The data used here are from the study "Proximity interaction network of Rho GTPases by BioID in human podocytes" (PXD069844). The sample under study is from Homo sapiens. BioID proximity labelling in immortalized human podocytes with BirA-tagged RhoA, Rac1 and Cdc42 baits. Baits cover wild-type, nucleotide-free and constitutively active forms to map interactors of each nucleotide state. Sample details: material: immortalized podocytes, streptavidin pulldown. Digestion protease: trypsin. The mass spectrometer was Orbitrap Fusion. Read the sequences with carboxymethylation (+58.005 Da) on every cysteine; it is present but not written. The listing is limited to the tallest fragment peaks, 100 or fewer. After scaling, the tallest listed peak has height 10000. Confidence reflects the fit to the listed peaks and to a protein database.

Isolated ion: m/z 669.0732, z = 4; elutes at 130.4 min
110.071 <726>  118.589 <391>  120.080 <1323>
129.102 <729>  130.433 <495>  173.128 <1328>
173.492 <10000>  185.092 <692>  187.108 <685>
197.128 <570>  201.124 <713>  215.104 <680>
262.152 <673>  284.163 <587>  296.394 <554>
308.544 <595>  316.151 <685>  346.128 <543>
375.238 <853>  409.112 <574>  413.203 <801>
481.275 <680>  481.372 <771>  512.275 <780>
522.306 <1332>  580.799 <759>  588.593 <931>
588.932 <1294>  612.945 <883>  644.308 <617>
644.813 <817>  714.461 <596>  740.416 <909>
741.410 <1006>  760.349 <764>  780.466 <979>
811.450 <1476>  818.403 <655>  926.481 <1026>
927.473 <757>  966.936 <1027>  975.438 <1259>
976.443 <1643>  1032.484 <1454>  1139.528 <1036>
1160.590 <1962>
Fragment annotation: 262.15 is y2; 375.24 is y3; 522.31 is y4; 740.42 is y6; 811.45 is y7; 926.48 is y8; 1160.59 is y10; 580.80 is y10++; 975.44 is y16++; 644.31 is y22++++; 197.13 is b2; 284.16 is b3; 512.28 is b5; 316.15 is internal SID; 413.20 is internal PSID; 110.07 is immonium H; 120.08 is immonium F
Shortlist:
- VPSIDVLCNEFHTPHDAAFFLSR (99%)
Modified residues: only the fixed ones
Chemical formula: C121H177N31O36S
Theoretical neutral mass: 2672.2693 Da
Intensity explained: 33%
Cleavages seen: 12 of 22
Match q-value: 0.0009
From protein: THO complex subunit 2 (THOC2, Q8NI27)
Location: 797-819
Taxon: Homo sapiens
Neutral mass: 2672.264 Da